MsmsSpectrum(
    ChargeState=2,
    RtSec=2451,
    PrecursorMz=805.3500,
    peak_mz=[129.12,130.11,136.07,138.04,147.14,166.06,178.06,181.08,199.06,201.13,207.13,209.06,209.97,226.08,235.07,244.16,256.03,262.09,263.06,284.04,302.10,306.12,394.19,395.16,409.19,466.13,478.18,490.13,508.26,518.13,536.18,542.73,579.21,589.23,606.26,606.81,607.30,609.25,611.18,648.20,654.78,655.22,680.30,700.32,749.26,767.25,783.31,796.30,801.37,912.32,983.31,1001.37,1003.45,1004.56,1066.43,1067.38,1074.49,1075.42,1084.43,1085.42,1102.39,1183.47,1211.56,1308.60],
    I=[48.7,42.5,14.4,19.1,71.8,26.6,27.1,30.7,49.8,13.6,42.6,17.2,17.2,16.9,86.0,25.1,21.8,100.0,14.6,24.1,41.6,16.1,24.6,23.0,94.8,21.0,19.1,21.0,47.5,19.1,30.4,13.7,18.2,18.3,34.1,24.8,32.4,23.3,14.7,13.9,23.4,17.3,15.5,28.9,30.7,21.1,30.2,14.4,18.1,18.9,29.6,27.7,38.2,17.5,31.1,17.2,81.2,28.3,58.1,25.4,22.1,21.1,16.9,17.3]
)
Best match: E[Carbamidomethyl]DPHAC[Carbamidomethyl]YATVFDK [35%]; else [Carbamidomethyl]-EDPHAC[Carbamidomethyl]YATVFDK [25%]; else ED[Carbamidomethyl]PHAC[Carbamidomethyl]YATVFDK [15%]
Positional isomers that this scan does not fully resolve.
Precursor neutral mass: 1608.685 Da
Ion assignments (best match):
  129.12 y1-18
  136.07 immonium Y
  147.14 y1
  244.16 y2-18
  262.09 y2
  284.04 b2-18
  302.10 b2
  409.19 y3
  508.26 y4
  518.13 b4-18
  536.18 b4
  579.21 a5
  589.23 b5-18
  606.26 y10^2
  609.25 y5
  654.78 y11^2
  680.30 y6
  749.26 b6-18
  767.25 b6
  796.30 precursor-18^2
  912.32 b7-18
  983.31 b8-18
  1001.37 b8
  1003.45 y8
  1004.56 y8 M+1
  1074.49 y9
  1075.42 y9 M+1
  1084.43 b9-18
  1085.42 b9-18 M+1
  1102.39 b9
  1183.47 b10-18
  1211.56 y10
  1308.60 y11

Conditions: Cleaved with trypsin. The spectra were recorded with HCD fragmentation. Fragment masses are of low resolution, good to about 0.5 m/z.